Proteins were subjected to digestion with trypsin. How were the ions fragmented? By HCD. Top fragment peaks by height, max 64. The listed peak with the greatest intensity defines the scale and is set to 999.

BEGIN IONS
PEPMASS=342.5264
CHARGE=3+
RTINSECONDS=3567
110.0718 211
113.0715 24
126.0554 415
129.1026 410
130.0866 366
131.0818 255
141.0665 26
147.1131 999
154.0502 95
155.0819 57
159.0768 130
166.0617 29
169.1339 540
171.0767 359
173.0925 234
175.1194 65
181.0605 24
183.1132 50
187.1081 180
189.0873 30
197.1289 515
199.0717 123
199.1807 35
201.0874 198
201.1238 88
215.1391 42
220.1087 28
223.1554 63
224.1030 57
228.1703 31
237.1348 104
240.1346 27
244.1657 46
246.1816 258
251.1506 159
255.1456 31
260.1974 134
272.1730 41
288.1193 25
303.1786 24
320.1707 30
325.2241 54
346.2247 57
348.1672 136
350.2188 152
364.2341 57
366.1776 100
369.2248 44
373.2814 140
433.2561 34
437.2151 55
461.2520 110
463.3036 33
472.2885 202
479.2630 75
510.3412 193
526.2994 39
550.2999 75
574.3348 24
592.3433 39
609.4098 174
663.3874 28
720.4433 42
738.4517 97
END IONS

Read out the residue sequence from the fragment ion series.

The precursor has m/z 342.5264 and charge 3+, which gives a neutral mass of 1024.557 Da.

The y ions, taken from the C-terminus, build up from water plus a proton (19.018):
y1 147.1131: +128.0953 = K
y2 260.1974: +113.0843 = L/I
y3 373.2814: +113.0840 = L/I
y4 510.3412: +137.0598 = H
y5 609.4098: +99.0686 = V
y6 738.4517: +129.0419 = E
From: last y ion; to: whole peptide (MH+); difference: 287.11 = possibly T + W (order not shown)

Combined: <gap 287.11>EVHLLK. These steps give only the mass of each gap. Read L as L or I.

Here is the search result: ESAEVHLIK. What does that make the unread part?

The gap of 287.11 is ESA, calculated 287.112.
The peptide's calculated mass is 1024.555 Da.

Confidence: 99%
Peaks accounted for: 147.1131 is y1 | 260.1974 is y2 | 373.2814 is y3 | 510.3412 is y4 | 609.4098 is y5 | 738.4517 is y6 | 288.1193 is b3 | 129.1026 is y1-18 | 130.0866 is y1-17 | 720.4433 is y6-18 | 199.0717 is b2-18 | 189.0873 is a2 | 348.1672 is internal EVH-18 | 350.2188 is internal VHL | 364.2341 is internal HLI | 366.1776 is internal EVH | 437.2151 is internal AEVH | 463.3036 is internal VHLI | 479.2630 is internal EVHL | 110.0718 is H immonium